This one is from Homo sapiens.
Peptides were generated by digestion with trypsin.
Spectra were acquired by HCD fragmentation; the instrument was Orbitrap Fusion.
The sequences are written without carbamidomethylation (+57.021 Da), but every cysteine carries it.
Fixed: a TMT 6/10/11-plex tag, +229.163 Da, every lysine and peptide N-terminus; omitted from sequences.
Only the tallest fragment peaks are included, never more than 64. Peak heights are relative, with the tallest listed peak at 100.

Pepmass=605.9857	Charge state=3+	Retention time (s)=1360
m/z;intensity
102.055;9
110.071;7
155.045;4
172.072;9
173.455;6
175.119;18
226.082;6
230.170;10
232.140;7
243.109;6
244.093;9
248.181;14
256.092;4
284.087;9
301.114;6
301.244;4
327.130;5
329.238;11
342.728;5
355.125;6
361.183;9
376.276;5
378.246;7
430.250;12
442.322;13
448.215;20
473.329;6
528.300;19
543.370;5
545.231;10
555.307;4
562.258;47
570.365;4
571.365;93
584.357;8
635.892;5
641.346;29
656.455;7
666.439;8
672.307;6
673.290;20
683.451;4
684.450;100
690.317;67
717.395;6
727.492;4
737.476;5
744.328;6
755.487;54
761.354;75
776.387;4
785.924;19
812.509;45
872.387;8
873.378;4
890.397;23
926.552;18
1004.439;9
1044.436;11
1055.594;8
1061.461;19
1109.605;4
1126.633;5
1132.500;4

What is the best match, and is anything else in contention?
VLELAGNEAQNSGER [99%]

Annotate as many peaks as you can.
| m/z | ion |
|---|---|
| 175.12 | y1 |
| 361.18 | y3 |
| 448.22 | y4 |
| 562.26 | y5 |
| 690.32 | y6 |
| 761.35 | y7 |
| 890.40 | y8 |
| 1004.44 | y9 |
| 1061.46 | y10 |
| 1132.50 | y11 |
| 329.24 | b1 |
| 442.32 | b2 |
| 571.37 | b3 |
| 684.45 | b4 |
| 755.49 | b5 |
| 812.51 | b6 |
| 926.55 | b7 |
| 1055.59 | b8 |
| 1126.63 | b9 |
| 545.23 | y5-NH3 |
| 672.31 | y6-H2O |
| 673.29 | y6-NH3 |
| 744.33 | y7-NH3 |
| 872.39 | y8-H2O |
| 873.38 | y8-NH3 |
| 1044.44 | y10-NH3 |
| 666.44 | b4-H2O |
| 737.48 | b5-H2O |
| 1109.61 | b9-NH3 |
| 301.24 | a1 |
| 543.37 | a3 |
| 656.46 | a4 |
| 727.49 | a5 |
| 172.07 | int GN |
| 226.08 | int NE-H2O |
| 243.11 | int QN |
| 244.09 | int NE |
| 301.11 | int GNE |
| 102.06 | E immonium |
| 230.17 | whole tag |

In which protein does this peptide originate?
Histone H2A-Bbd type 2/3 (H2AB2, P0C5Z0), residues 67 to 81.

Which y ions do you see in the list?
y1, y3, y4, y5, y6, y7, y8, y9, y10 and y11.